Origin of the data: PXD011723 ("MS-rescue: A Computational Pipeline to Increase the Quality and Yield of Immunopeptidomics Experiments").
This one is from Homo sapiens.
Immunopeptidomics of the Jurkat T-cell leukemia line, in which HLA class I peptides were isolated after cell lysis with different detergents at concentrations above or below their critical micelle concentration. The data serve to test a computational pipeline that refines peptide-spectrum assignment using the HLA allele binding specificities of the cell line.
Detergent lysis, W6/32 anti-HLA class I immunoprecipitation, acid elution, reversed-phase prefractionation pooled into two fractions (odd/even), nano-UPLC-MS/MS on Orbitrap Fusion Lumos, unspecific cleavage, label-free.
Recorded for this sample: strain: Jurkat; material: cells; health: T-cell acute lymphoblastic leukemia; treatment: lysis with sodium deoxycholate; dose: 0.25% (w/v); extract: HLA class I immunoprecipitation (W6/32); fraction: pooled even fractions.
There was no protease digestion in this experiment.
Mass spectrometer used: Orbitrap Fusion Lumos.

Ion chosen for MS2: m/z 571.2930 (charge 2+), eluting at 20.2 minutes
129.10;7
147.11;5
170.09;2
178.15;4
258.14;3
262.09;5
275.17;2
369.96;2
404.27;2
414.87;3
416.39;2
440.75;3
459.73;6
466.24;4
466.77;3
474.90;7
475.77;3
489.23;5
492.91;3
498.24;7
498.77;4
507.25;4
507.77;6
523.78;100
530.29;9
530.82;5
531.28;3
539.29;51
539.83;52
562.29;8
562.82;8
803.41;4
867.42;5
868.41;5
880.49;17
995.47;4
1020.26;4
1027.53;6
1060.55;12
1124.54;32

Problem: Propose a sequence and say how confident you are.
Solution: {"NM(ox)YTRGKQK": "firm"}

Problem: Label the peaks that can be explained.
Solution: 539.29 = precursor-CH4SO++; 880.49 = y7+; 562.29 = precursor-H2O++; 498.24 = b8++; 129.10 = y1-H2O+; 1027.53 = y8+; 262.09 = b2+; 489.23 = b8-H2O++; 147.11 = y1+; 867.42 = b7+; 803.41 = b7-CH4SO+; 995.47 = b8+; 440.75 = y7++; 258.14 = y2-NH3+; 275.17 = y2+

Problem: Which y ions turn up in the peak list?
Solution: y1, y2, y7 and y8.

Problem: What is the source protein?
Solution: ATPase family AAA domain-containing protein 2 (ATAD2, Q6PL18), residues 217 to 225.